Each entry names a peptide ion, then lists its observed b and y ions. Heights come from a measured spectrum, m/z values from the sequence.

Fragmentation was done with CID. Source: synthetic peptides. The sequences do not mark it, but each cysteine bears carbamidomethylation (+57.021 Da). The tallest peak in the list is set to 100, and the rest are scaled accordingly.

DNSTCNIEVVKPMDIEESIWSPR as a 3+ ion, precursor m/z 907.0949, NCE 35
272.172 3 y_2
273.145 1 y_4++
317.109 2 b_3
359.204 13 y_3
373.203 1 y_6++
418.157 2 b_4
502.246 2 y_8++
545.283 29 y_4
558.788 5 y_9++
578.188 3 b_5
616.301 3 y_10++
658.367 13 y_5
679.324 3 b_12++
692.230 6 b_6
730.348 29 y_12++
744.845 10 b_13++
745.399 19 y_6
794.395 100 y_13++
802.358 10 b_14++
805.315 12 b_7
843.930 28 y_14++
858.900 13 b_15++
874.442 23 y_7
893.464 14 y_15++
923.422 6 b_16++
934.357 4 b_8
957.985 38 y_16++
987.943 8 b_17++
1003.484 17 y_8
1014.527 17 y_17++
1031.459 6 b_18++
1033.426 9 b_9
1071.549 19 y_18++
1088.001 11 b_19++
1116.568 15 y_9
1132.494 29 b_10
1151.564 25 y_19++
1181.041 11 b_20++
1202.088 12 y_20++
1224.557 18 b_21++
1231.595 7 y_10
1245.604 24 y_21++
1260.589 5 b_11
1273.083 5 b_22++
1302.625 2 y_22++
1357.642 1 b_12
1362.636 1 y_11
1459.689 10 y_12
1488.682 1 b_13
1587.784 1 y_13
1603.709 1 b_14
1686.852 1 y_14
1716.793 1 b_15

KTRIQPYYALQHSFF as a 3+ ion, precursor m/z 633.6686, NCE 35
230.150 1 b_2
250.171 1 b_4++
269.126 1 y_4++
313.155 10 y_2
314.200 3 b_5++
333.156 1 y_5++
362.727 3 b_6++
386.251 1 b_3
389.698 3 y_6++
400.187 2 y_3
425.216 2 y_7++
444.259 25 b_7++
499.335 4 b_4
506.748 3 y_8++
525.790 36 b_8++
537.246 19 y_4
561.309 29 b_9++
588.280 1 y_9++
617.851 13 b_10++
627.394 6 b_5
665.304 6 y_5
681.880 12 b_11++
700.835 2 y_11++
724.446 1 b_6
750.410 37 b_12++
757.377 7 y_12++
778.388 16 y_6
793.926 62 b_13++
849.425 29 y_7
867.460 100 b_14++
885.952 31 y_14++
887.510 11 b_7
1012.489 21 y_8
1050.573 2 b_8
1121.610 1 b_9
1175.552 1 y_9
1234.694 1 b_10
1272.605 2 y_10
1362.753 1 b_11
1400.663 1 y_11

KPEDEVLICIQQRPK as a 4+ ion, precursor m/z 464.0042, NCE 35
147.113 1 y_1
178.102 1 b_3++
200.637 1 y_3++
219.466 1 y_5+++
226.155 1 b_2
235.616 1 b_4++
244.166 1 y_2
257.161 1 y_6+++
264.666 1 y_4++
300.137 3 b_5++
310.504 1 y_7+++
328.696 1 y_5++
348.199 11 y_8+++
349.671 15 b_6++
355.198 1 b_3
385.238 2 y_6++
385.894 47 y_9+++
400.267 2 y_3
406.213 18 b_7++
418.917 8 y_10+++
465.253 1 y_7++
470.225 1 b_4
521.795 76 y_8++
528.325 1 y_4
537.284 1 b_13+++
542.771 1 b_9++
543.287 1 y_13+++
569.635 1 b_14+++
578.337 100 y_9++
599.267 25 b_5
599.313 25 b_10++
627.871 6 y_10++
656.384 3 y_5
663.342 1 b_11++
692.392 1 y_11++
698.336 25 b_6
727.371 1 b_12++
769.468 1 y_6
805.422 1 b_13++
811.420 5 b_7
814.427 1 y_13++
924.504 1 b_8
929.499 1 y_7

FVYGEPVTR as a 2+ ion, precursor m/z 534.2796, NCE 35
175.119 1 y_1
236.648 1 y_4++
247.144 30 b_2
276.167 1 y_2
301.169 1 y_5++
375.235 1 y_3
410.207 8 b_3
411.211 27 y_7++
460.745 2 y_8++
467.229 2 b_4
472.288 27 y_4
596.271 12 b_5
601.330 6 y_5
658.352 24 y_6
693.324 1 b_6
792.393 1 b_7
821.415 100 y_7
893.440 1 b_8
920.484 1 y_8

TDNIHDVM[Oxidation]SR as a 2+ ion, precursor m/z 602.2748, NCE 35
175.119 1 y_1
217.082 5 b_2
262.151 3 y_2
331.125 20 b_3
348.651 4 b_6++
380.674 26 y_6++
398.185 2 b_7++
409.186 11 y_3
437.216 8 y_7++
444.209 18 b_4
494.237 50 y_8++
508.255 23 y_4
515.219 1 b_9++
551.751 8 y_9++
581.268 23 b_5
623.282 49 y_5
696.295 38 b_6
760.341 100 y_6
795.363 10 b_7
873.425 10 y_7
942.399 4 b_8
987.468 2 y_8
1029.431 1 b_9
1102.495 1 y_9

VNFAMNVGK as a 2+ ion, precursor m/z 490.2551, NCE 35
147.113 1 y_1
204.134 7 y_2
209.126 1 y_4++
214.119 42 b_2
274.647 1 y_5++
303.203 4 y_3
310.165 1 y_6++
361.187 24 b_3
383.699 8 y_7++
417.246 15 y_4
432.224 10 b_4
440.721 8 y_8++
548.286 45 y_5
563.265 4 b_5
619.323 50 y_6
677.308 2 b_6
766.392 100 y_7
776.376 4 b_7
833.397 1 b_8
880.435 8 y_8

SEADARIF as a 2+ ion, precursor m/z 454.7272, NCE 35
166.086 9 y_1
217.082 50 b_2
279.170 4 y_2
288.119 11 b_3
311.171 1 y_5++
315.646 1 b_6++
346.690 3 y_6++
372.188 6 b_7++
403.146 6 b_4
411.211 1 y_7++
435.271 7 y_3
474.183 2 b_5
506.309 18 y_4
621.336 27 y_5
630.284 6 b_6
692.373 100 y_6
743.368 16 b_7
821.415 1 y_7